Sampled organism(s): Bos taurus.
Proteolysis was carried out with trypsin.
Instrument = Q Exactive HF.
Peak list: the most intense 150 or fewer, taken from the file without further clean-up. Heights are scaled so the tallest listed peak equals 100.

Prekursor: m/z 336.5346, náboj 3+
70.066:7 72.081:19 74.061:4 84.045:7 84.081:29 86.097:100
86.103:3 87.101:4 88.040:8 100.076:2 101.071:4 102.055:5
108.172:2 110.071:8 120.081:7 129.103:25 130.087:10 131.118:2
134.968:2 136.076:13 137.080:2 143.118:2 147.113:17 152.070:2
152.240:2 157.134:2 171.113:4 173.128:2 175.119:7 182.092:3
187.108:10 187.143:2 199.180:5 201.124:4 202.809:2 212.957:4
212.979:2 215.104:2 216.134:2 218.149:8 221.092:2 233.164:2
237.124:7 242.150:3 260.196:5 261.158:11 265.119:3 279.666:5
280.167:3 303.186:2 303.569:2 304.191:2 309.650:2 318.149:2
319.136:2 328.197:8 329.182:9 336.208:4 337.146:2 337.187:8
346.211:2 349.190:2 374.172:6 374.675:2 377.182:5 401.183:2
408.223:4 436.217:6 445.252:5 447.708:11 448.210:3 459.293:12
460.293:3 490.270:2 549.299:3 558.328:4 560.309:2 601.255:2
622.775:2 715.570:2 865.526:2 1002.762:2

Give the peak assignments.
147.113 is y1 +K, 74.061 is y1++, 218.149 is y2 +A, 346.211 is y3 +Q, 459.293 is y4 +L, 216.134 is b2 +SK, 436.217 is b4 +GY, 549.299 is b5 +I, 129.103 is y1-H2O, 130.087 is y1-NH3, 201.124 is y2-NH3, 328.197 is y3-H2O, 329.182 is y3-NH3, 408.223 is a4, 84.045 is immonium Q-NH3, 84.081 is immonium K-NH3, 86.097 is immonium L/I, 101.071 is immonium Q, 136.076 is immonium Y, 87.101 is immonium L/I isotope, 137.080 is immonium Y isotope, 460.293 is y4 isotope

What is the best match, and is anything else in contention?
{"SKGYILQAK": 0.99}

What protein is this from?
Glutamate--cysteine ligase regulatory subunit (GCLM, Q2T9Y6), residues 262 to 270; it is shared, with other genes numbering 1.

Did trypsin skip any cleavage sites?
1, namely after K2.